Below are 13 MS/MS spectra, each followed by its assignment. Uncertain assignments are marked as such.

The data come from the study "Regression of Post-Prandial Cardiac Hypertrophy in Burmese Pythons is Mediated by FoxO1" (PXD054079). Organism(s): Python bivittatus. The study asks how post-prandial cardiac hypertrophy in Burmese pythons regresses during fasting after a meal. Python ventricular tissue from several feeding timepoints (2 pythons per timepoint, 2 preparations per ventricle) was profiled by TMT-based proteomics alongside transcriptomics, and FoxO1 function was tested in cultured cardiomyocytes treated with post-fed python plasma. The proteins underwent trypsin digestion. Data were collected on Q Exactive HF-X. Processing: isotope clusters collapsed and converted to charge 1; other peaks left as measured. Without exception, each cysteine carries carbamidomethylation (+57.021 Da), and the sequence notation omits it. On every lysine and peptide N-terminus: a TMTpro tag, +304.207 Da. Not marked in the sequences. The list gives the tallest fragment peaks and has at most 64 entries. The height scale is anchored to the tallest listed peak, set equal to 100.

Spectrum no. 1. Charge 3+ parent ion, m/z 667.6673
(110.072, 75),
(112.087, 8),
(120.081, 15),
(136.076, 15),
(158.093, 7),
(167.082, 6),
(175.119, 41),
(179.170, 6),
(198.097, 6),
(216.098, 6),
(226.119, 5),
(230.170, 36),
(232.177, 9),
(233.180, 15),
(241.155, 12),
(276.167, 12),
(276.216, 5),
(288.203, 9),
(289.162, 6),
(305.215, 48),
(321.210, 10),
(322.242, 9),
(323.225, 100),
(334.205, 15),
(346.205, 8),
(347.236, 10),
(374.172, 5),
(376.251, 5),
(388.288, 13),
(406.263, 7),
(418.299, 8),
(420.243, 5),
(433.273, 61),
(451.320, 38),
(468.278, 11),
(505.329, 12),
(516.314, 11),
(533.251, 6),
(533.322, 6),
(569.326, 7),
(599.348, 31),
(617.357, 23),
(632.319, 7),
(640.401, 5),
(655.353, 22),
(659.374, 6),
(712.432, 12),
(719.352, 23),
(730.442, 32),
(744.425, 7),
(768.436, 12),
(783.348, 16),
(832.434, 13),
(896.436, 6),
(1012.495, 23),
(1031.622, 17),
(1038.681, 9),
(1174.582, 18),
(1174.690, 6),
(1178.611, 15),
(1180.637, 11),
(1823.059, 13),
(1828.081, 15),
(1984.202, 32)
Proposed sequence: QPSLCSQLSVM(ox)QM(ox)R
Assignment confidence: 0.90
What each peak is:
433.273 b1
305.215 intact tag
175.119 y1
730.442 b4
599.348 b3-H2O
617.357 b3
719.352 y6-CH4SO
783.348 y6
832.434 y7-CH4SO
712.432 b4-H2O
112.087 Imm-R-NH3
158.093 y1-NH3
632.319 y5-CH4SO
533.251 y4-CH4SO
896.436 y7

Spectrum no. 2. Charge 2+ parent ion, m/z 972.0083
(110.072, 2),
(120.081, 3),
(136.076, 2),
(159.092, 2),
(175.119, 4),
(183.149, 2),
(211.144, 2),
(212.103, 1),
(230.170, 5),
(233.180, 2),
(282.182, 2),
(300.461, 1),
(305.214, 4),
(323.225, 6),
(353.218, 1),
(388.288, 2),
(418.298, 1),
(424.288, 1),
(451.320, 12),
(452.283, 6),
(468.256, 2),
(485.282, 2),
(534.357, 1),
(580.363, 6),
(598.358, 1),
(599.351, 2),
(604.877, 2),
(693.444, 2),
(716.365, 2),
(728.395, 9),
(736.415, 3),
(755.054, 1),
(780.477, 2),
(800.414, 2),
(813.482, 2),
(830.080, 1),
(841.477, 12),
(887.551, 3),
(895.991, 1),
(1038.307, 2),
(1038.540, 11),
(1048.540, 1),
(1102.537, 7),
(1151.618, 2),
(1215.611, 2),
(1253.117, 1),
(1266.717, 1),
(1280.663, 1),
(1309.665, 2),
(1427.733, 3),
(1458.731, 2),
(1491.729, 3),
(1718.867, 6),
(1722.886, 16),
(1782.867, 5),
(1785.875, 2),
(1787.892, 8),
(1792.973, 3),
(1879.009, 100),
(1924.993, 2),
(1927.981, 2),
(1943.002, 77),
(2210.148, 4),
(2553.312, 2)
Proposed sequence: FFEIPM(ox)EMLPNVR
Assignment confidence: 0.50
Lower-ranked matches: FFEIPMEM(ox)LPNVR, 0.40
What each peak is, assuming the first:
1943.002 precursor
841.477 b4
1038.540 y9-CH4SO
728.395 b3
1102.537 y9
452.283 b1
305.214 intact tag
175.119 y1
120.081 Imm-F
1491.729 y12
1427.733 y12-CH4SO
813.482 a4
485.282 y4
599.351 b2
468.256 y4-NH3
1215.611 y10
1151.618 y10-CH4SO
1458.731 b9
1280.663 y11-CH4SO
424.288 a1

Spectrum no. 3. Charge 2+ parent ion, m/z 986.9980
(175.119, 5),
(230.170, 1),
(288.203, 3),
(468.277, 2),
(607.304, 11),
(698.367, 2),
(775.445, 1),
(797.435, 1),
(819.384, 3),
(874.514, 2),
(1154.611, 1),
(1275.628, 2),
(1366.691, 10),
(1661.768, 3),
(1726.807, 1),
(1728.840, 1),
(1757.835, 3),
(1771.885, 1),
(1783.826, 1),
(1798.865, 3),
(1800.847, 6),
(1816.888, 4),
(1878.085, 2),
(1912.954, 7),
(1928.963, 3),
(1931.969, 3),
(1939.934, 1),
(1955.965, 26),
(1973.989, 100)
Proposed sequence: YTEVSNRPDVMMAR
Assignment confidence: 0.90
What each peak is:
607.304 y5
1366.691 b9
175.119 y1
819.384 y7
1798.865 b13
698.367 b3
1275.628 y11
468.277 b1
1154.611 b7
797.435 b4

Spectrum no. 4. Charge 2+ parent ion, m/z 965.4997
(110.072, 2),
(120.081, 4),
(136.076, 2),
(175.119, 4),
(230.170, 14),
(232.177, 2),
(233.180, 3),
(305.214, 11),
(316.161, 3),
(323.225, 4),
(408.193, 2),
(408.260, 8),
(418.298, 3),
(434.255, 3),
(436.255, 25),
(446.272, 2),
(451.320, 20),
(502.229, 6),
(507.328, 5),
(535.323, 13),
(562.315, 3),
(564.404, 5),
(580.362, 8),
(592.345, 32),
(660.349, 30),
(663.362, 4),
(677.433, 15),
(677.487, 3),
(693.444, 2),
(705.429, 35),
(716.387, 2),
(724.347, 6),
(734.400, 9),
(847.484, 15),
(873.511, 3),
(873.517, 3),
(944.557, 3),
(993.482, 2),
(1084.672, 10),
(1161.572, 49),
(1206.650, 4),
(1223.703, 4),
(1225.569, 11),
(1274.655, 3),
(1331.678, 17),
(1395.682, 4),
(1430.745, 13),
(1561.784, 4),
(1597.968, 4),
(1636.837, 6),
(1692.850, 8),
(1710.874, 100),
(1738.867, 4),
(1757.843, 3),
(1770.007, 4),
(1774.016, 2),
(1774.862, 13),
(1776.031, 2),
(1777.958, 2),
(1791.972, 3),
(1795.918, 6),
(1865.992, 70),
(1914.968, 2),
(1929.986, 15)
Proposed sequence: MVGIPAAFDM(ox)MLTGR
Assignment confidence: 0.50
Lower-ranked matches: MVGIPAAFDMM(ox)LTGR, 0.45
What each peak is, assuming the first:
1161.572 y11-CH4SO
705.429 b4
592.345 b3
660.349 y6-CH4SO
436.255 b1
1331.678 y13-CH4SO
1929.986 precursor
677.433 a4
1430.745 y14-CH4SO
535.323 b2
305.214 intact tag
1225.569 y11
408.260 a1
502.229 int. PAAFD
724.347 y6
507.328 a2
175.119 y1
1206.650 b9
1395.682 y13
120.081 Imm-F
944.557 b7
316.161 y3-NH3
873.517 b6
1274.655 y12-CH4SO
993.482 y9-CH4SO
446.272 y4

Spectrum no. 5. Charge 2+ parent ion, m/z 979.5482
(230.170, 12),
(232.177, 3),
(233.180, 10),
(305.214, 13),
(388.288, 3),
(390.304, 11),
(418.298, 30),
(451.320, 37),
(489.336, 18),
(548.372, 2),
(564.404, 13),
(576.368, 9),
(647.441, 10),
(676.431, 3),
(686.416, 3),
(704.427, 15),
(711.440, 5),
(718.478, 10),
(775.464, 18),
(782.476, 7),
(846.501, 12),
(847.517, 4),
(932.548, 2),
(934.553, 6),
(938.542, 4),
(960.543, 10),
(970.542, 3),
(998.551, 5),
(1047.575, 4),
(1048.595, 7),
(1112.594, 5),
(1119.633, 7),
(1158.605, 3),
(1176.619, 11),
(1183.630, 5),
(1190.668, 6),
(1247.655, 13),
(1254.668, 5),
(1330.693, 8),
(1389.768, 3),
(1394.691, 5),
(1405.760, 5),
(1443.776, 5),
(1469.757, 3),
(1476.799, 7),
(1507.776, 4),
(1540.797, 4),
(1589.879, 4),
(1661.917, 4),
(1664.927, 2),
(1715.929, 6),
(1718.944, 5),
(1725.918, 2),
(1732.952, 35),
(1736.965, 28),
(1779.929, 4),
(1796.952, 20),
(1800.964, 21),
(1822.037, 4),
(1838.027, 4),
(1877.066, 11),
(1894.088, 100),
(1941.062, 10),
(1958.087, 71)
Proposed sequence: LASQAANSEAM(ox)IK
Assignment confidence: 0.99
What each peak is:
1958.087 precursor
451.320 y1
418.298 b1
775.464 b5
489.336 b2
704.427 b4
564.404 y2
1247.655 b10
305.214 intact tag
846.501 b6
1176.619 b9
390.304 a1
960.543 b7
647.441 y3-CH4SO
718.478 y4-CH4SO
576.368 b3
1330.693 b11-CH4SO
1048.595 y7-CH4SO
1119.633 y8-CH4SO
1476.799 y12-CH4SO
782.476 y4
934.553 y6-CH4SO
1190.668 y9-CH4SO
1405.760 y11-CH4SO
1443.776 b12-CH4SO
1183.630 y8
1394.691 b11
1254.668 y9
998.551 y6
711.440 y3
1112.594 y7
847.517 y5-CH4SO
1540.797 y12
1047.575 b8
1507.776 b12
1469.757 y11
686.416 b4-H2O
970.542 precursor-H2O++
1158.605 b9-H2O
676.431 a4
932.548 a7
548.372 a3

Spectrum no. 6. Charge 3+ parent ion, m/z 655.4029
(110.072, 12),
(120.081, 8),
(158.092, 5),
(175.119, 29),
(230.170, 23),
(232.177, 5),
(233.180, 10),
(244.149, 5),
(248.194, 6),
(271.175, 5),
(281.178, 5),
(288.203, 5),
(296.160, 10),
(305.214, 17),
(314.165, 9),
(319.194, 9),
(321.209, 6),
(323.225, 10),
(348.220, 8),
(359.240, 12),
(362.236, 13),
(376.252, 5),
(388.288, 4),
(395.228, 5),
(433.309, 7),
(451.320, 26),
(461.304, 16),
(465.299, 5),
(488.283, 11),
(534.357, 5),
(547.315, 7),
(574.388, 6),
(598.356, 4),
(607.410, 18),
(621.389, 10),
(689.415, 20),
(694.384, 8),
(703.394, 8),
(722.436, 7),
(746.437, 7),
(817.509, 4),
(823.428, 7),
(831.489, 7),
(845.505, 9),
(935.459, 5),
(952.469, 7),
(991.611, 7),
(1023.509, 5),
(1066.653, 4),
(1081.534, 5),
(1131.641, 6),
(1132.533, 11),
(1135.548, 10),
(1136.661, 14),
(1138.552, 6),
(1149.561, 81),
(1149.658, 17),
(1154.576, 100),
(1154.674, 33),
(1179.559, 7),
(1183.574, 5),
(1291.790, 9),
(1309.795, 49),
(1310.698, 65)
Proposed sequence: no peptide assigned

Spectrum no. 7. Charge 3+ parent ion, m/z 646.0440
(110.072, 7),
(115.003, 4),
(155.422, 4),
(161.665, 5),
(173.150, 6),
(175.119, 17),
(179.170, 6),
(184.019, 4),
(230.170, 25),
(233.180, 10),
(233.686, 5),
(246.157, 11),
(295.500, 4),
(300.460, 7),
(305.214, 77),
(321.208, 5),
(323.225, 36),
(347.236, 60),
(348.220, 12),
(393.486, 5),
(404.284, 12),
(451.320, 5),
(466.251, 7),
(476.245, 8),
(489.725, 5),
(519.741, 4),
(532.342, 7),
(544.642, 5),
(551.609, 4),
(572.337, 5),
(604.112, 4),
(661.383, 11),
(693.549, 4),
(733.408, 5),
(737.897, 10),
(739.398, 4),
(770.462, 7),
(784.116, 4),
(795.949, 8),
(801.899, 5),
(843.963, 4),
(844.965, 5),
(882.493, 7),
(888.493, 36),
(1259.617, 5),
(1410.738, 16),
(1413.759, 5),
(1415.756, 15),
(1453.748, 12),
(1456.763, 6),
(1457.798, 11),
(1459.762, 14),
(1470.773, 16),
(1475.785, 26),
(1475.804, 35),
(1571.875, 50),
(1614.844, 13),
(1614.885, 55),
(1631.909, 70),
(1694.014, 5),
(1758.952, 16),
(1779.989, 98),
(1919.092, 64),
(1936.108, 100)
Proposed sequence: no reliable match

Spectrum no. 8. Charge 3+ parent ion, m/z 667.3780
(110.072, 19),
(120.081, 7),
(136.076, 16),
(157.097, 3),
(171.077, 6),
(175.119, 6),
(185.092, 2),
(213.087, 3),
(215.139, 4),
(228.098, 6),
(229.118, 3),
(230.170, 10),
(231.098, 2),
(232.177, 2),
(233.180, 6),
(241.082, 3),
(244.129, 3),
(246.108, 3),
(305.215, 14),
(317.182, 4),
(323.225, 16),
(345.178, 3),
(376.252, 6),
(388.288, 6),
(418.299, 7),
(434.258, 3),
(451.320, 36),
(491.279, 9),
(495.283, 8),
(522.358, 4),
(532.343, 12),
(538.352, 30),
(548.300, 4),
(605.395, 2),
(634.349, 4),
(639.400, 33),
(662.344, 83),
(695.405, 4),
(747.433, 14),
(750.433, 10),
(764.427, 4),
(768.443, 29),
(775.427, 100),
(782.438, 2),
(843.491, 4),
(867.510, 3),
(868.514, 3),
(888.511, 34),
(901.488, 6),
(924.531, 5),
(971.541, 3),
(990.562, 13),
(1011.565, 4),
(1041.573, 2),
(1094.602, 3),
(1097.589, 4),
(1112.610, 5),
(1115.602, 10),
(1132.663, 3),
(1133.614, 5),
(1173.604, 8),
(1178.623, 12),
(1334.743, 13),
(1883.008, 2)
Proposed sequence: none found

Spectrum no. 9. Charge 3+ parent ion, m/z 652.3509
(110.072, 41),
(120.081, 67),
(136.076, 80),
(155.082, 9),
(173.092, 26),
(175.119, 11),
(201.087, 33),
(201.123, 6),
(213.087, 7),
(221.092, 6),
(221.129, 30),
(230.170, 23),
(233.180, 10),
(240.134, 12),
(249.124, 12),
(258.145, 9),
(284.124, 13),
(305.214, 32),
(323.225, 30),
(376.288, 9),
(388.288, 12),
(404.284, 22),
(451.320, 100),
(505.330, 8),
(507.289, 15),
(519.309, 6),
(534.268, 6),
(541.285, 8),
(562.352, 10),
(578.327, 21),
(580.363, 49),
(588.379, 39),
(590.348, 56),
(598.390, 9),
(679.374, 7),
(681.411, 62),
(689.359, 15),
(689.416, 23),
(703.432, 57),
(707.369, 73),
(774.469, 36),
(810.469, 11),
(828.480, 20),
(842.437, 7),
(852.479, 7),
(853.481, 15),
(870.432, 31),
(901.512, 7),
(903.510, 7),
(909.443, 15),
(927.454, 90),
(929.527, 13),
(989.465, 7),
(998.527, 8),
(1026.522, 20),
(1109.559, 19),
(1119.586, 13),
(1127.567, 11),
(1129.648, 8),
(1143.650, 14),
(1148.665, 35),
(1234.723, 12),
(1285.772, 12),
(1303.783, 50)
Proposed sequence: no confident match

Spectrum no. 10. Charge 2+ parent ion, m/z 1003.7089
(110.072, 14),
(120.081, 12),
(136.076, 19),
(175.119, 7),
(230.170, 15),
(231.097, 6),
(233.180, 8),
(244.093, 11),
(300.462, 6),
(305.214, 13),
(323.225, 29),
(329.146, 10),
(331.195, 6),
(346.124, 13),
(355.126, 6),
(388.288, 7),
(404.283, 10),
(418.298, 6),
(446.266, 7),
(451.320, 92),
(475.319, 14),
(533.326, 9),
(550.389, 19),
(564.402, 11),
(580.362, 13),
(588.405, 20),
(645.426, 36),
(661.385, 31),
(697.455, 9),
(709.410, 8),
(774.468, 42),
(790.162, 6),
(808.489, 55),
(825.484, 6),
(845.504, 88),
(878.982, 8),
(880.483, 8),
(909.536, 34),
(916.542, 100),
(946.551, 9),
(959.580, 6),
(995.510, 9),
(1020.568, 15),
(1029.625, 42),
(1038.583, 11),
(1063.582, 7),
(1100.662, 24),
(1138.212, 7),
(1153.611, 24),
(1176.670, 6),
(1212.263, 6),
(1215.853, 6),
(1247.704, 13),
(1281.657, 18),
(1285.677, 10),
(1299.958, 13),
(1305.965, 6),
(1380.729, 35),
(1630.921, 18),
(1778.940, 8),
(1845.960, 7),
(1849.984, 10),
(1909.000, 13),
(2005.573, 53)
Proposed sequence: unidentified

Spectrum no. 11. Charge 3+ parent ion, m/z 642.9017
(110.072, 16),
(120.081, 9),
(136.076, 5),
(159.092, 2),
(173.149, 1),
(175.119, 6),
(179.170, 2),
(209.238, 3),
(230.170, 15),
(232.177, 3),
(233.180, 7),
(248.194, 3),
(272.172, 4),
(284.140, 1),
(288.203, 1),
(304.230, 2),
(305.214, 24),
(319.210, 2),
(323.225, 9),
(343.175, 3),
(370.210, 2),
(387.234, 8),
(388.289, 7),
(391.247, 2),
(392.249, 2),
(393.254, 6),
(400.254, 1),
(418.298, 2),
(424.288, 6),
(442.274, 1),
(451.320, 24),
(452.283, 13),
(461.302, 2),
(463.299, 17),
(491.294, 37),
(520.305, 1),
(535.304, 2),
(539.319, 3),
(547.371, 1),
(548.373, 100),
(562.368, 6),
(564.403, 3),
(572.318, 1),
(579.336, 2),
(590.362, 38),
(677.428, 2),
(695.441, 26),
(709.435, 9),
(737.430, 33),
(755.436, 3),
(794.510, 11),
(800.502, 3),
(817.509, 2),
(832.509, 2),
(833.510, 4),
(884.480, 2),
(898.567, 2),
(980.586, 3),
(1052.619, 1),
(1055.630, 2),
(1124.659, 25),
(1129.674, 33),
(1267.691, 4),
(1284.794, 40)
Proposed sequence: no confident match

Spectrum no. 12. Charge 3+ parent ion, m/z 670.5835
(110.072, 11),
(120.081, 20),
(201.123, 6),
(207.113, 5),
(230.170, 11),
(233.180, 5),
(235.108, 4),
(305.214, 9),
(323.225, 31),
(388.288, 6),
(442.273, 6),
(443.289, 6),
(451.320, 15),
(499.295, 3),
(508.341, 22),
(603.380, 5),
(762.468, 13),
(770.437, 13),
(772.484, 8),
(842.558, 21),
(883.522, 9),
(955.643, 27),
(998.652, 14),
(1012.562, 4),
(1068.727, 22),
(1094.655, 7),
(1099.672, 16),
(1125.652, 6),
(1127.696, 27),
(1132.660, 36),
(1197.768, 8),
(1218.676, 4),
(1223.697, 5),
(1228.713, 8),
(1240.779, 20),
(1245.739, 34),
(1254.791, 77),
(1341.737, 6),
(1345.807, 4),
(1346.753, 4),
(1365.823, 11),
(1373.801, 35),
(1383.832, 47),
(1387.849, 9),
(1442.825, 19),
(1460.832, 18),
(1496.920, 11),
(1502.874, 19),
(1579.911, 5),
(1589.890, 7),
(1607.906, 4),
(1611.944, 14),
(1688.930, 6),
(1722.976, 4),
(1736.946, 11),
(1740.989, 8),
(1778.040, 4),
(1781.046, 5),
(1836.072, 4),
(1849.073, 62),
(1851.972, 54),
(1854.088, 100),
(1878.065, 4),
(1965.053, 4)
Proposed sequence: unknown

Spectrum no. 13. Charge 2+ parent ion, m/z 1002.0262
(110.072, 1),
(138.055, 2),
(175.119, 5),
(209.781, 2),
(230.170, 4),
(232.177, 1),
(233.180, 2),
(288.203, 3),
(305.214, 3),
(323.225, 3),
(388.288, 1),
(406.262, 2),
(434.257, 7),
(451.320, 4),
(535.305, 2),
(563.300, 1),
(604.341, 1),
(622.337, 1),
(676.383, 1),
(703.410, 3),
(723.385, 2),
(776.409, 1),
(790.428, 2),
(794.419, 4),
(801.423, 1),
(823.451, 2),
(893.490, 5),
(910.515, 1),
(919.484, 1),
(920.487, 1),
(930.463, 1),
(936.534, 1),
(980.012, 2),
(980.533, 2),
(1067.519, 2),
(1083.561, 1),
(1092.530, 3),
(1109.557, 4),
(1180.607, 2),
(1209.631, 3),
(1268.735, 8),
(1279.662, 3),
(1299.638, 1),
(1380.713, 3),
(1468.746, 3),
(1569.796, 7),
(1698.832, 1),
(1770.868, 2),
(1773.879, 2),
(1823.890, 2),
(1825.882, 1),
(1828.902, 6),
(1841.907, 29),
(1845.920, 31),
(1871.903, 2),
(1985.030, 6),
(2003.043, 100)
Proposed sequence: EELFLHEVGGNIGER
Assignment confidence: 0.90
What each peak is:
2003.043 precursor
1569.796 y14
434.257 b1
175.119 y1
305.214 intact tag
1067.519 y10
823.451 b4
406.262 a1
535.305 a2
1180.607 y11
563.300 b2
676.383 b3
930.463 y9
801.423 y8
936.534 b5
110.072 Imm-H